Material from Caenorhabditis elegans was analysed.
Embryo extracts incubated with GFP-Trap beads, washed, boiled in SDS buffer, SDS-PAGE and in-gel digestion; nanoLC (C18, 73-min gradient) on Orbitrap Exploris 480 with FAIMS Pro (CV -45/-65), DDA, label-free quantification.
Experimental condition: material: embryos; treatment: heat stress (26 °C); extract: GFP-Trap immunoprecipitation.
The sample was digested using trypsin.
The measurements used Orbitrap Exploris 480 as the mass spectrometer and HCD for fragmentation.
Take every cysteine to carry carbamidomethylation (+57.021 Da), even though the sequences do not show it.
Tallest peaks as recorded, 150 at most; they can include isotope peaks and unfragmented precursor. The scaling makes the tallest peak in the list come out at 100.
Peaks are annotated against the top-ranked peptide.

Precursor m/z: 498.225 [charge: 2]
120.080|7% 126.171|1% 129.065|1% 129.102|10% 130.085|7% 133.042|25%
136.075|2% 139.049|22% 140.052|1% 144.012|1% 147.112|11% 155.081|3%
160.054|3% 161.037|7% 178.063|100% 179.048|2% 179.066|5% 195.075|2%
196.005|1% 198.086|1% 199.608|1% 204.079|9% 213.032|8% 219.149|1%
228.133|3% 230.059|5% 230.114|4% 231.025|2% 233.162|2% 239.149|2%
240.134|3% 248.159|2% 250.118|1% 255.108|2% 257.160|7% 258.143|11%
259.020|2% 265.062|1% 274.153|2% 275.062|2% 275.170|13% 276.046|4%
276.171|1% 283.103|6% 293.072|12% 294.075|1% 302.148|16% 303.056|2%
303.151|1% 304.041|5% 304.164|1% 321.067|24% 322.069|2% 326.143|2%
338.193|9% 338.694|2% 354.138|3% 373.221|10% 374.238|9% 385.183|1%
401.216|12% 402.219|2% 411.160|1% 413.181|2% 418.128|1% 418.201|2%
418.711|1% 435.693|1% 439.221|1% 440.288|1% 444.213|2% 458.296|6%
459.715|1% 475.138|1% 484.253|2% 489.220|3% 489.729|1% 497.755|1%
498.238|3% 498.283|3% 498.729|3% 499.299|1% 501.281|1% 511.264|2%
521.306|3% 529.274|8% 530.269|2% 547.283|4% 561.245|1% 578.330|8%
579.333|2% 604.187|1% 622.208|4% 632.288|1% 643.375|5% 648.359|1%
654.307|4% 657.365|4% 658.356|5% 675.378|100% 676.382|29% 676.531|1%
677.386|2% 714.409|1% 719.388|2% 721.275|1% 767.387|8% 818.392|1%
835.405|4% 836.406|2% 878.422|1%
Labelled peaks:
| m/z | ion |
|---|---|
| 147.11 | y(1) |
| 275.17 | y(2) |
| 374.24 | y(3) |
| 521.31 | y(4) |
| 578.33 | y(5) |
| 675.38 | y(6) |
| 338.19 | y(6)²⁺ |
| 835.41 | y(7) |
| 321.07 | b(2) |
| 475.14 | b(4) |
| 622.21 | b(5) |
| 721.28 | b(6) |
| 129.10 | y(1)-H2O |
| 130.09 | y(1)-NH3 |
| 257.16 | y(2)-H2O |
| 258.14 | y(2)-NH3 |
| 658.36 | y(6)-NH3 |
| 303.06 | b(2)-H2O |
| 133.04 | a(1) |
| 293.07 | a(2) |
| 489.22 | precursor-H2O²⁺ |
| 155.08 | internal PG |
| 228.13 | internal VQ |
| 302.15 | internal PGF |
| 304.16 | internal GFV |
| 401.22 | internal PGFV |
| 529.27 | internal PGFVQ |
| 120.08 | imm(F) |
| 276.17 | y(2)+i |
| 294.08 | a(2)+i |
| 303.15 | internal PGF+i |
| 322.07 | b(2)+i |
| 338.69 | y(6)²⁺+i |
| 402.22 | internal PGFV+i |
| 579.33 | y(5)+i |
| 676.38 | y(6)+i |
| 677.39 | y(6)+2i |
| 836.41 | y(7)+i |
Sequences that fit:
* CCPGFVQK, secure, 99%
Cleavages seen: 7 of 7
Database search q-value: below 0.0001
Species: Caenorhabditis elegans
Precursor neutral mass: 994.435 Da